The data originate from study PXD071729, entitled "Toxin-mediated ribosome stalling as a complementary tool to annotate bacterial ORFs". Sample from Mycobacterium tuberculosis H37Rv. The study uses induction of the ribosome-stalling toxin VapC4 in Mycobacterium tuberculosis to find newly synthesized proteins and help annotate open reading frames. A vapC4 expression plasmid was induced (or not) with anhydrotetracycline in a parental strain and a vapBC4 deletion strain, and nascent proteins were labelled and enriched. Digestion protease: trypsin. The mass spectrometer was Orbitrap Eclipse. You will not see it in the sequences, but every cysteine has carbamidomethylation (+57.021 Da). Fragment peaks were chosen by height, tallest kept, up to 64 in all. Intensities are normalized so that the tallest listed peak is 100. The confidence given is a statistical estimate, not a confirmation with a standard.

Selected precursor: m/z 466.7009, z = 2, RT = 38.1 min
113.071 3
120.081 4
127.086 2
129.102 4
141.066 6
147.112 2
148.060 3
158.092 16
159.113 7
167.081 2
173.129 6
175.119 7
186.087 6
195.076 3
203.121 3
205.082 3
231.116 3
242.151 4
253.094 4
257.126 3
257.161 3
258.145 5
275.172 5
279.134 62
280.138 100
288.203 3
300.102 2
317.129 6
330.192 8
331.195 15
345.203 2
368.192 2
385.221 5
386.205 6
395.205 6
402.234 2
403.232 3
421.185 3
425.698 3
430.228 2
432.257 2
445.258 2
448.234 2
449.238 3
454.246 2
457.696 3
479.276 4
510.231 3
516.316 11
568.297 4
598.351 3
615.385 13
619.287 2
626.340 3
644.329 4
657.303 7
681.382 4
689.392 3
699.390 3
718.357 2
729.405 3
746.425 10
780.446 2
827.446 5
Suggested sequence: QM(+15.99)FDGYR
Confidence in the match: 90%
Elemental formula: C40H57N11O13S
Theoretical neutral mass: 931.3858 Da
Error: +1.5 ppm
Share of listed intensity explained: 10%
Cleavages seen: 4 of 6
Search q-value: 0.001
Observed mass: 931.387 Da
Explained peaks: 175.119 y1 +R, 395.205 y3 +GY, 510.231 y4 +D, 657.303 y5 +F, 158.092 y1-NH3, 457.696 p-H2O++, 120.081 imm. F
Probably co-isolated: NAMVLQQK, 2+, precursor 466.26. Ions: 147.112 y1, 186.087 b2, 275.172 y2, 317.129 b3, 403.232 y3, 516.316 y4, 615.385 y5, 746.425 y6